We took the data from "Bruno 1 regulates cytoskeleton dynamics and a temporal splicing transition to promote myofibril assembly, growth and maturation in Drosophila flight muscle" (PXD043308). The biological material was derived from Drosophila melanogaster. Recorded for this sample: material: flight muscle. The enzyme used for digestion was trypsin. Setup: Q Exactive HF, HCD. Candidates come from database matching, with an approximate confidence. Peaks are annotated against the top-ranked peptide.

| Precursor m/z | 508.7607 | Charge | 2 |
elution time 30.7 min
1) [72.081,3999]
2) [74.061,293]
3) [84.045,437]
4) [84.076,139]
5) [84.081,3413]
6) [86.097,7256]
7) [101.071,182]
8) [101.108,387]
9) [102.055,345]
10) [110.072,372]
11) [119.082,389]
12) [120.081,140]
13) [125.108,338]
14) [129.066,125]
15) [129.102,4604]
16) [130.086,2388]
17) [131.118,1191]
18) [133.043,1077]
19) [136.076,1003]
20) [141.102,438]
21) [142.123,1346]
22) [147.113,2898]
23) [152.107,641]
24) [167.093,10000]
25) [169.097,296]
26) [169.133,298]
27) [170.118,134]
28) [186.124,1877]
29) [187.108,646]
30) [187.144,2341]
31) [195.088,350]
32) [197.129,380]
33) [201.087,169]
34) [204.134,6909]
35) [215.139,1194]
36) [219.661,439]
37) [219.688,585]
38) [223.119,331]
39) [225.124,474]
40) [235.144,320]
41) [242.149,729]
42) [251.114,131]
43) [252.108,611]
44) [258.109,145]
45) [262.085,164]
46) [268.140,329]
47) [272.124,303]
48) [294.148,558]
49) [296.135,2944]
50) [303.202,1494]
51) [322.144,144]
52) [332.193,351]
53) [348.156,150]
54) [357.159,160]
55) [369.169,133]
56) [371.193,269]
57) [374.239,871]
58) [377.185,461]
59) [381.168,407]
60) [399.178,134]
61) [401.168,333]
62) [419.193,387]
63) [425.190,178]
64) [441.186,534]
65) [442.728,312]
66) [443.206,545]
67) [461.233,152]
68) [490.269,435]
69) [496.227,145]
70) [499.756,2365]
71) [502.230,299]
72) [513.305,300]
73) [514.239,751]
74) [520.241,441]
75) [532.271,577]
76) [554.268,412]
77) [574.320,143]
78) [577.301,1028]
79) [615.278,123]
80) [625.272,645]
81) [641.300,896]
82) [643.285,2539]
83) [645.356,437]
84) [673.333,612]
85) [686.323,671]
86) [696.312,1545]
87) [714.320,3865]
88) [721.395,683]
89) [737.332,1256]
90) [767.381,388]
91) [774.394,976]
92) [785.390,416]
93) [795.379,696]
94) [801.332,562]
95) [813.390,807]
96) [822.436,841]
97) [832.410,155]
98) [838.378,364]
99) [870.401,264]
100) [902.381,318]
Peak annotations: 147.113 [y1 +K]; 204.134 [y2 +G]; 303.202 [y3 +V]; 374.239 [y4 +A]; 574.320 [y6 +AE]; 721.395 [y7 +F]; 822.436 [y8 +T]; 195.088 [b1 +(cam)-H]; 296.135 [b2 +T]; 443.206 [b3 +F]; 514.239 [b4 +A]; 643.285 [b5 +E]; 322.144 [b5^2+]; 714.320 [b6 +A]; 813.390 [b7 +V]; 870.401 [b8 +G]; 129.102 [y1-H2O]; 130.086 [y1-NH3]; 186.124 [y2-H2O]; 187.108 [y2-NH3]; 425.190 [b3-H2O]; 496.227 [b4-H2O]; 625.272 [b5-H2O]; 696.312 [b6-H2O]; 795.379 [b7-H2O]; 167.093 [a1]; 268.140 [a2]; 686.323 [a6]; 785.390 [a7]; 499.756 [precursor-H2O^2+]; 201.087 [int AE]; 272.124 [int AEA]; 348.156 [int FAE]; 371.193 [int AEAV]; 419.193 [int FAEA]; 72.081 [immonium V]; 74.061 [immonium T]; 84.045 [immonium E-H2O]; 84.081 [immonium K-NH3]; 101.108 [immonium K]; 102.055 [immonium E]; 110.072 [immonium H]; 120.081 [immonium F]
Best hit: (cam)-HTFAEAVGK (50%); else H(cam)TFAEAVGK (40%)
Same sequence; the site is what is uncertain.
Protein match: Isocitric dehydrogenase subunit beta (Idh3b, Q9VD58) | Precursor neutral mass: 1015.507 Da